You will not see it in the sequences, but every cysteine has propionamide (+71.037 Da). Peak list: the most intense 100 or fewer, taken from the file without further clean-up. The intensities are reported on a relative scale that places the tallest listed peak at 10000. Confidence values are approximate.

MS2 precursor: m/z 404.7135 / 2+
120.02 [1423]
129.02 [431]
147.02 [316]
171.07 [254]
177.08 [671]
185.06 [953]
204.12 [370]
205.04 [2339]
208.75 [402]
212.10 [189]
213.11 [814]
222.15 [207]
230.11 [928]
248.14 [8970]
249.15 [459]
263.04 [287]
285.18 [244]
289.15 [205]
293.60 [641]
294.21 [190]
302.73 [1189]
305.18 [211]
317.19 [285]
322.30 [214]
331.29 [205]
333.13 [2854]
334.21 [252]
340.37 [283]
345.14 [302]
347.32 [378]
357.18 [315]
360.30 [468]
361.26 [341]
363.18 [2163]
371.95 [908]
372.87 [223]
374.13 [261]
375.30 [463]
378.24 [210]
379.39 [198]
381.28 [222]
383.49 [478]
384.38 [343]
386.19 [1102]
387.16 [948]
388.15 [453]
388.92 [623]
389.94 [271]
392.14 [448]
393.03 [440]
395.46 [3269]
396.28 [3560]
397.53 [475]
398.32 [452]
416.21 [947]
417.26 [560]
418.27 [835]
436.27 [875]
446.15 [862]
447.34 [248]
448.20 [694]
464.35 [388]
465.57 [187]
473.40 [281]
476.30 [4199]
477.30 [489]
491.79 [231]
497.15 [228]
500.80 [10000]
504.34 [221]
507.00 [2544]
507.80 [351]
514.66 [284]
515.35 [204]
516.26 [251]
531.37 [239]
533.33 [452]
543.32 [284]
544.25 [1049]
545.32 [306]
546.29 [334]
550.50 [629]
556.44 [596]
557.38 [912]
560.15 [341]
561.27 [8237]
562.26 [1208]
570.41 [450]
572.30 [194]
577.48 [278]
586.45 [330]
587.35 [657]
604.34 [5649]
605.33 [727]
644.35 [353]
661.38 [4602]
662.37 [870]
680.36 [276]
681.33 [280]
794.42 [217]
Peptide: FGQIDTK, 0.99
Calculated monoisotopic mass: 807.4127 Da
Error: -0.3 ppm
Intensity explained: 54%
Bond coverage: 6 of 6
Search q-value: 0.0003
Precursor neutral mass: 807.412 Da
Residues the ladder does not order: none
Peak assignments: 147.02 = y1+; 177.08 = a2+; 205.04 = b2+; 230.11 = y2-H2O+; 248.14 = y2+; 302.73 = y5++; 305.18 = a3+; 333.13 = b3+; 345.14 = y3-H2O+; 363.18 = y3+; 395.46 = prec-H2O++; 418.27 = a4+; 446.15 = b4+; 447.34 = b4+ iso1; 476.30 = y4+; 477.30 = y4+ iso1; 543.32 = b5-H2O+; 544.25 = b5-NH3+; 545.32 = b5-NH3+ iso1; 561.27 = b5+; 562.26 = b5+ iso1; 587.35 = y5-NH3+; 604.34 = y5+; 605.33 = y5+ iso1; 661.38 = y6+; 662.37 = b6+

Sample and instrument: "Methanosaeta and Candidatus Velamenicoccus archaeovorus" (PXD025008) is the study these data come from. The sample: run type: fraction series; organism: Methanosaeta and Candidatus Velamenicoccus archaeovorus (enrichment culture); material: cells; medium: methanogenic medium with limonene as carbon source; fraction: gel slice 02. The enzyme used for digestion was trypsin. Fragment spectra were generated by CID and measured on LTQ Orbitrap Velos. Fragments were measured at unit resolution, so match them within 0.5 m/z.